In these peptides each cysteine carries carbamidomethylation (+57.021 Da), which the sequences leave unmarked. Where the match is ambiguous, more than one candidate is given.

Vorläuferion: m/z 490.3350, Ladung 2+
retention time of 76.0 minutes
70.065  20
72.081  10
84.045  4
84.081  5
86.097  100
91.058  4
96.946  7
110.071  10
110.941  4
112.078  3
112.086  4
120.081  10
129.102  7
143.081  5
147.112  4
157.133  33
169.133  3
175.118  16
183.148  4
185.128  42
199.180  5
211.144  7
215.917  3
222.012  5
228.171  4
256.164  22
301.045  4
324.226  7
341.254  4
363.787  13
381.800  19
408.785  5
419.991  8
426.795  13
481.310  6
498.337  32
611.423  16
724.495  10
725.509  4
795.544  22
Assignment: LAALLPLLR, firm
Mods: none
Precursor mass error: -3.6 ppm
Matched intensity: 69%
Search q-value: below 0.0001
Order taken from the database: L1-A2, P6-L8
Matched peaks:
86.097 imm(L/I)
185.128 b(2)
157.133 a(2)
498.337 y(4)
256.164 b(3)
795.544 y(7)
70.065 imm(P)
175.118 y(1)
611.423 y(5)
724.495 y(6)
324.226 int(LLP)
211.144 int(LP)
481.310 y(4)-17
143.081 int(AA)
183.148 int(LP-28)
228.171 a(3)
112.086 imm(R-17)

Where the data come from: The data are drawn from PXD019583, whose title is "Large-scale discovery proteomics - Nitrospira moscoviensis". The biological source of the sample is Nitrospira moscoviensis. Recorded for this sample: run type: fraction series; strain: M-1; genome: NZ_CP011801.1; material: cells; medium: NOB mineral salts medium with nitrite; setting: membrane bioreactor, steady state; extract: soluble protein fraction, high pH reversed-phase fractionated; fraction: high pH fraction 8. The sample was digested using trypsin. Tandem mass spectra were obtained on Q Exactive.